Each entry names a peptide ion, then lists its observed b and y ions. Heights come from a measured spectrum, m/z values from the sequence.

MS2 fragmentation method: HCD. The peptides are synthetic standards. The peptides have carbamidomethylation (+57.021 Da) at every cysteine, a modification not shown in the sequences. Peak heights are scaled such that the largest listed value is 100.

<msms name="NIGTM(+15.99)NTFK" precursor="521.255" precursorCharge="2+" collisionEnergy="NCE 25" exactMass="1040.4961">
<masses>147.113 228.134 285.156 294.181 379.181 386.203 395.229 407.692 464.234 509.272 656.307 748.329 757.355 814.376 927.460</masses>
<heights>2 30 2 2 1 1 1 1 8 2 3 1 6 100 1</heights>
<annotation>"y1" "b2" "b3" "y2" "y6++" "b4" "y3" "y7++" "y8++" "y4" "y5" "b7" "y6" "y7" "y8"</annotation>
</msms>

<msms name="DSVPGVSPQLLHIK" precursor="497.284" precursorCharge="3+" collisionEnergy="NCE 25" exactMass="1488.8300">
<masses>147.113 203.066 255.674 260.197 302.135 399.187 424.771 468.287 510.340 517.821 546.332 594.859 623.424 644.393 687.909 751.482 848.535 935.567 1034.636 1091.657</masses>
<heights>1 5 1 1 2 1 2 1 1 1 2 100 1 4 1 1 6 4 1 1</heights>
<annotation>"y1" "b2" "y4++" "y2" "b3" "b4" "y7++" "y8++" "y4" "y9++" "y10++" "y11++" "y5" "y12++" "y13++" "y6" "y7" "y8" "y9" "y10"</annotation>
</msms>

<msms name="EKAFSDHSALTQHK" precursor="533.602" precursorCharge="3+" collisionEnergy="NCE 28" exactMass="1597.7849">
<masses>147.113 258.145 284.172 329.182 392.719 408.188 412.230 451.704 461.249 476.250 487.222 513.278 518.762 562.278 563.282 594.288 626.362 635.812 671.331 697.399 726.847 784.431</masses>
<heights>10 5 6 6 6 5 3 3 14 2 4 10 4 19 4 3 9 29 100 11 7 14</heights>
<annotation>"y1" "b2" "y2" "b3" "y7++" "b7++" "y3" "b8++" "y8++" "b4" "b9++" "y4" "y9++" "y10++" "b5" "b11++" "y5" "y11++" "y12++" "y6" "b13++" "y7"</annotation>
</msms>

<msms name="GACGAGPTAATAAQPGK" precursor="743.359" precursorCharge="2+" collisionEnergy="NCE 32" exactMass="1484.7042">
<masses>129.066 147.113 204.134 289.096 301.187 346.118 417.155 500.283 506.775 672.367 814.442 1012.542 1069.564 1140.601 1197.622</masses>
<heights>8 12 15 22 100 13 15 8 6 9 12 36 44 11 19</heights>
<annotation>"b2" "y1" "y2" "b3" "y3" "b4" "b5" "y5" "y11++" "y7" "y9" "y11" "y12" "y13" "y14"</annotation>
</msms>

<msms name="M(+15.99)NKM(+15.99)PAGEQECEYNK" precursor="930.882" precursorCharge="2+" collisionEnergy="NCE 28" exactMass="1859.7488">
<masses>147.113 261.156 262.086 390.181 424.219 537.216 553.262 662.777 705.306 713.292 719.276 736.295 800.343 842.335 857.364 891.370 970.393 1019.428 1099.436 1148.471 1156.458 1227.495 1308.502 1324.547 1437.544 1471.583 1600.608</masses>
<heights>3 13 12 37 12 28 3 2 5 9 4 6 19 7 4 4 7 2 3 3 19 6 4 100 3 21 4</heights>
<annotation>"y1" "y2" "b2" "b3" "y3" "b4" "y4" "y11++" "b6" "y5" "b12++" "y12++" "y13++" "y6" "y14++" "b8" "y7" "b9" "y8" "b10" "y9" "y10" "b11" "y11" "b12" "y12" "b13"</annotation>
</msms>

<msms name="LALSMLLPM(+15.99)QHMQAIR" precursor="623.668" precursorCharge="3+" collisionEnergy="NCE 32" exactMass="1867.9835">
<masses>175.119 185.128 288.203 298.213 385.245 487.299 515.750 516.285 564.276 618.339 620.818 677.360 742.880 755.398 786.396 842.938 883.457 1127.545 1240.629</masses>
<heights>8 31 1 2 4 3 6 2 100 8 22 9 9 7 10 5 9 40 2</heights>
<annotation>"y1" "b2" "y2" "b3" "b4" "y4" "y8++" "b5" "y9++" "y5" "y10++" "y11++" "y12++" "y6" "y13++" "y14++" "y7" "y9" "y10"</annotation>
</msms>

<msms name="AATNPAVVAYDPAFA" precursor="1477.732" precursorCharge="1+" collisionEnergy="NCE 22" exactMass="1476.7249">
<masses>405.213 526.262 625.330 724.399 754.341 795.436 853.409 952.477 958.499 1073.526 1120.567 1241.616 1388.684</masses>
<heights>7 6 18 54 4 38 19 6 47 100 15 9 23</heights>
<annotation>"y4" "b6" "b7" "b8" "y7" "b9" "y8" "y9" "b10" "b11" "y11" "b13" "b14"</annotation>
</msms>

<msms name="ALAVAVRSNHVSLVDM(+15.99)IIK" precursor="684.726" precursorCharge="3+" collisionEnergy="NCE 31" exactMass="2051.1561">
<masses>147.113 185.128 187.144 256.166 260.197 355.234 373.281 426.271 467.768 510.291 520.316 559.825 603.341 635.343 659.883 709.417 734.412 764.419 766.931 813.953 840.448 847.496 849.472 882.516 896.991 899.006 934.525 934.528 1019.574 1033.596</masses>
<heights>20 47 2 39 10 7 4 3 4 71 10 20 12 10 6 4 17 8 14 9 19 8 38 25 10 21 100 100 9 6</heights>
<annotation>"y1" "b2" "y3++" "b3" "y2" "b4" "y3" "b5" "y8++" "b10++" "y4" "b11++" "b12++" "y5" "b13++" "b14++" "y6" "y13++" "b15++" "y14++" "b16++" "y7" "y15++" "b9" "b17++" "y16++" "y17++" "y8" "b10" "y9"</annotation>
</msms>